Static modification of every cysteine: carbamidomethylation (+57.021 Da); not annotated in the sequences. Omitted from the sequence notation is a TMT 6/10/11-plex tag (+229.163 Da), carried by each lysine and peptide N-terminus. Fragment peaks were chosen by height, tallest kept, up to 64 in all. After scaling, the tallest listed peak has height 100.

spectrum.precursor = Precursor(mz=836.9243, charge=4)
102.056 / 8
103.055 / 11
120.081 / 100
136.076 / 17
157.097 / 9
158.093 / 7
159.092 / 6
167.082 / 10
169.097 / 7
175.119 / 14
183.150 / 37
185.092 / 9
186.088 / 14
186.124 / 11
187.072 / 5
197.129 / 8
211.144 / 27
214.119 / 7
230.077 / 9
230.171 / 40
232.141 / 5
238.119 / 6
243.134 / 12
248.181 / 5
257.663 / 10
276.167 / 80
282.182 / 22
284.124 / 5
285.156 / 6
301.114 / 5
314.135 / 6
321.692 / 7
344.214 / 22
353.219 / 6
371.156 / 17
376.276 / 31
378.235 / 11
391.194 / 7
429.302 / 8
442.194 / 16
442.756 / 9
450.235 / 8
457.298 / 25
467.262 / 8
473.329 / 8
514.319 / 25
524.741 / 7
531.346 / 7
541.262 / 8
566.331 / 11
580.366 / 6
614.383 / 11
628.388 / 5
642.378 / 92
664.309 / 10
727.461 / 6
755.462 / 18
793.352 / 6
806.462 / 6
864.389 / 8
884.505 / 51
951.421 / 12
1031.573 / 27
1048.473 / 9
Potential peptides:
  NIGQIEFPLAANVVADNVDSPSAECLDTR	confident
Calculated monoisotopic mass: 3343.6557 Da
Error: +3.7 ppm
Explained intensity: 78%
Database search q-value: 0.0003
Observed mass: 3343.668 Da
Fragment ions: 102.056 immonium E | 120.081 immonium F | 157.097 SP-CO internal | 158.093 y1-NH3 | 167.082 SP-H2O internal | 175.119 y1 | 183.150 PL-CO internal | 185.092 SP internal | 186.088 GQ internal | 186.124 NV-CO internal | 187.072 AD internal | 211.144 PL internal | 214.119 NV internal | 230.077 DN internal | 230.171 whole tag | 243.134 IE internal | 276.167 y2 | 282.182 PLA internal | 285.156 ANV internal | 301.114 ADN internal | 344.214 b1 | 353.219 PLAA internal | 391.194 y3 | 429.302 a2 | 457.298 b2 | 467.262 PLAAN internal | 514.319 b3 | 524.741 y9++ | 566.331 PLAANV internal | 614.383 a4 | 642.378 b4 | 664.309 y5 | 755.462 b5 | 793.352 y6 | 864.389 y7 | 884.505 b6 | 951.421 y8 | 1031.573 b7 | 1048.473 y9

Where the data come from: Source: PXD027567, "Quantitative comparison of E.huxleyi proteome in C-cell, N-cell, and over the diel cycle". Species sampled: Emiliania huxleyi. Protease used: trypsin. Spectra were recorded on Q Exactive HF using HCD fragmentation.